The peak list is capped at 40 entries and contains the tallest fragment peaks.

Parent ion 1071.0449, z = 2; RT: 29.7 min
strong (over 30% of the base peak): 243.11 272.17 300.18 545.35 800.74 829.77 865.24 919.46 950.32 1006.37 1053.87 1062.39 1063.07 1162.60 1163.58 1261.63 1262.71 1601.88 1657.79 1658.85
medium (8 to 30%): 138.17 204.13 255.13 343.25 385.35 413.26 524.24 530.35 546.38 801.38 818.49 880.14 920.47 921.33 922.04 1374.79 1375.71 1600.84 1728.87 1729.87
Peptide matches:
#1 NQGLAGPELVKDTGTDTTAPR (99%)
Modified residues: none; Formula: C89H149N27O34; Theoretical neutral mass: 2140.0760 Da; Backbone bonds with an ion: 12 of 20; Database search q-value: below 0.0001; Order taken from the database: N1-Q2, P7-E8, K11-D12, G14-D16, A19-R21
Identified fragments: 343.25 -> y3 | 545.35 -> y5 | 818.49 -> y8 | 919.46 -> y9 | 1162.60 -> y11 | 1261.63 -> y12 | 1374.79 -> y13 | 1600.84 -> y15 | 800.74 -> y15^2 | 1657.79 -> y16 | 829.77 -> y16^2 | 1728.87 -> y17 | 865.24 -> y17^2 | 950.32 -> y19^2 | 243.11 -> b2 | 300.18 -> b3 | 413.26 -> b4 | 255.13 -> y2-17 | 524.24 -> b6-17 | 385.35 -> a4 | 272.17 -> y2 or a3 | 1062.39 -> p-18^2 | 546.38 -> y5 iso1 | 920.47 -> y9 iso1 | 1163.58 -> y11 iso1 | 1262.71 -> y12 iso1 | 1375.71 -> y13 iso1 | 1729.87 -> y17 iso1

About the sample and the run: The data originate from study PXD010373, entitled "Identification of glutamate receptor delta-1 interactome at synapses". Sample source (organism): Mus musculus. Digestion of the proteins employed trypsin. Fragmentation was carried out by HCD, with Orbitrap Fusion Lumos as the instrument. The fragment scans are low resolution (about ±0.5 m/z).